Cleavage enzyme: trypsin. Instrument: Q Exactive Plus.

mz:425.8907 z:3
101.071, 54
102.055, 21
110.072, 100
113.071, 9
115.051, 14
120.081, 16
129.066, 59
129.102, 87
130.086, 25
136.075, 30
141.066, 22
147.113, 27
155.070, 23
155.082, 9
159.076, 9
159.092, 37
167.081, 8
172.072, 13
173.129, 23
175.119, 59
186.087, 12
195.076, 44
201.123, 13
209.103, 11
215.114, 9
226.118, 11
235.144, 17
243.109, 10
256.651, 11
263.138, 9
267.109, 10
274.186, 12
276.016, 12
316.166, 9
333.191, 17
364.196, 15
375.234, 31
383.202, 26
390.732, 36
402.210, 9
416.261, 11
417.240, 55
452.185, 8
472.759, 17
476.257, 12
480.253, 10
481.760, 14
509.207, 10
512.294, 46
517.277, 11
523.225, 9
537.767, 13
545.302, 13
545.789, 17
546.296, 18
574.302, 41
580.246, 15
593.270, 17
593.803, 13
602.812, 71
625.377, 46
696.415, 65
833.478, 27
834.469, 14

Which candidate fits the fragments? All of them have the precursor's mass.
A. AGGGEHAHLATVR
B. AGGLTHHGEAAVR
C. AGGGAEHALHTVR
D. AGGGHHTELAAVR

Answer C: AGGGAEHALHTVR. Matched b and y ions per candidate: 13 for A, 9 for B, 18 for C and 10 for D.

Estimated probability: 99%
Annotated peaks:
a2: 101.071
imm E: 102.055
imm H: 110.072
internal GG: 115.051
b2: 129.066
internal GGG: 172.072
internal TV-CO: 173.129
y1: 175.119
b3: 186.087
internal TV: 201.123
internal HA: 209.103
a4: 215.114
b4: 243.109
y4++: 256.651
internal EH: 267.109
y2: 274.186
y10+++: 364.196
y3: 375.234
y11+++: 383.202
y12+++: 402.210
y7++: 417.240
y8-H2O++: 472.759
y8++: 481.760
y4: 512.294
y9++: 517.277
y10++: 545.789
y11++: 574.302
b7: 580.246
y12-H2O++: 593.803
y12++: 602.812
y5: 625.377
y6: 696.415
y7: 833.478